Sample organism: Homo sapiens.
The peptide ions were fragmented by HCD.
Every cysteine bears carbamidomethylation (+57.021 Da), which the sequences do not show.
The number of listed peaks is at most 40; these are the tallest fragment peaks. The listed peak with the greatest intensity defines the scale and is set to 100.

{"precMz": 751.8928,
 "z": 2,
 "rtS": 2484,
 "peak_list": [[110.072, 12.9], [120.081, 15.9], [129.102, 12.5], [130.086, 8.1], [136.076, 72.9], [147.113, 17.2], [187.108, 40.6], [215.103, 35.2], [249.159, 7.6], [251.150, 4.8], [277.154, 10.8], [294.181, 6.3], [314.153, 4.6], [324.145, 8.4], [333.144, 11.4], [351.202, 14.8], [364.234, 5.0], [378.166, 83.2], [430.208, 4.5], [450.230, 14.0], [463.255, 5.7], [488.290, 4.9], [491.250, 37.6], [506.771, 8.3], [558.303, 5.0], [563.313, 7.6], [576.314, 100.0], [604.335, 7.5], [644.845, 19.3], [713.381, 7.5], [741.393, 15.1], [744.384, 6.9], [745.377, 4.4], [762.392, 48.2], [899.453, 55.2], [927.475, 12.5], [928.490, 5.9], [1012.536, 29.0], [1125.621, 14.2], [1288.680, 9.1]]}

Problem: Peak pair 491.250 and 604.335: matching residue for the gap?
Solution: Measured gap 113.085 versus residue mass 113.084: a match to leucine or isoleucine (L/I).

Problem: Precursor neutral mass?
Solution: By the relation M = (m/z − 1.00728) × 2, M is 1501.771 Da.

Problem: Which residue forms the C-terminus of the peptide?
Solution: Lysine (K)

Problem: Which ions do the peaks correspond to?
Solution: {"110.072": "imm(H)", "120.081": "imm(F)", "129.102": "y1-H2O", "130.086": "y1-NH3", "136.076": "imm(Y)", "147.113": "y1", "187.108": "a2", "215.103": "b2", "251.150": "internal IH", "277.154": "y2-NH3", "294.181": "y2", "324.145": "internal HW", "351.202": "y3", "364.234": "internal LIH", "378.166": "b3", "430.208": "internal PQGF", "450.230": "y7 2+", "463.255": "a4", "491.250": "b4", "506.771": "y8 2+", "563.313": "y9 2+", "576.314": "y5", "604.335": "b5", "644.845": "y10 2+", "741.393": "b6", "762.392": "y6", "899.453": "y7", "927.475": "b7", "1012.536": "y8", "1125.621": "y9", "1288.680": "y10"}

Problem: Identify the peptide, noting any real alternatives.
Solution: DVYLIHWPQGFK (99%)

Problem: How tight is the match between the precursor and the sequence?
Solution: Theoretical m/z = 751.8932, thus error = -0.5 ppm.

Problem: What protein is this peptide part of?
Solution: Aldo-keto reductase family 1 member B10 (AKR1B10, O60218), residues 106 to 117 (other genes whose proteins hold it: 1).